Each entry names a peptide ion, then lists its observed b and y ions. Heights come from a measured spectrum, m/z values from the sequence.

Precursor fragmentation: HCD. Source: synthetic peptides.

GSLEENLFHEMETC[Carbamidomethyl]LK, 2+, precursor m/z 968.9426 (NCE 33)
145.061	127	b2
147.113	22	y1
258.145	129	b3
387.187	309	b4
516.230	91	b5
524.234	27	y8++
630.273	113	b6
743.357	292	b7
1047.460	999	y8
1307.612	105	y10
1421.655	131	y11

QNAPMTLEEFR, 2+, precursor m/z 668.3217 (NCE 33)
175.119	104	y1
243.109	174	b2
314.146	135	b3
322.187	152	y2
451.230	80	y3
511.752	125	y8++
580.273	120	y4
693.357	166	y5
794.404	361	y6
885.413	77	b8
925.445	205	y7
1022.498	999	y8
1093.535	267	y9
1207.578	47	y10

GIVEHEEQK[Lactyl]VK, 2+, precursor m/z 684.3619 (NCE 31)
147.113	999	y1
171.113	841	b2
246.181	135	y2
270.181	298	b3
352.203	52	y5++
446.297	129	y3
485.254	621	y7++
536.283	277	b5
549.775	283	y8++
561.775	171	b9++
574.356	74	y4
599.309	499	y9++
655.851	16	y10++
665.325	77	b6
703.398	210	y5
794.368	115	b7
832.441	474	y6
922.427	190	b8
969.500	359	y7
1098.543	284	y8
1122.543	177	b9
1197.611	64	y9
1221.611	170	b10

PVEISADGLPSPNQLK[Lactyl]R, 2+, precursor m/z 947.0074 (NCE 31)
175.119	320	y1
197.128	293	b2
326.171	576	b3
375.235	17	y2
439.255	219	b4
488.319	41	y3
506.283	33	y8++
526.287	117	b5
597.324	28	b6
616.378	8	y4
684.367	3	y12++
712.351	92	b7
769.373	77	b8
827.473	118	y6
882.457	58	b9
914.505	25	y7
979.509	11	b10
1011.558	999	y8
1124.642	56	y9
1181.664	134	y10
1296.691	105	y11
1367.728	54	y12
1454.760	114	y13
1567.844	39	y14
1696.886	9	y15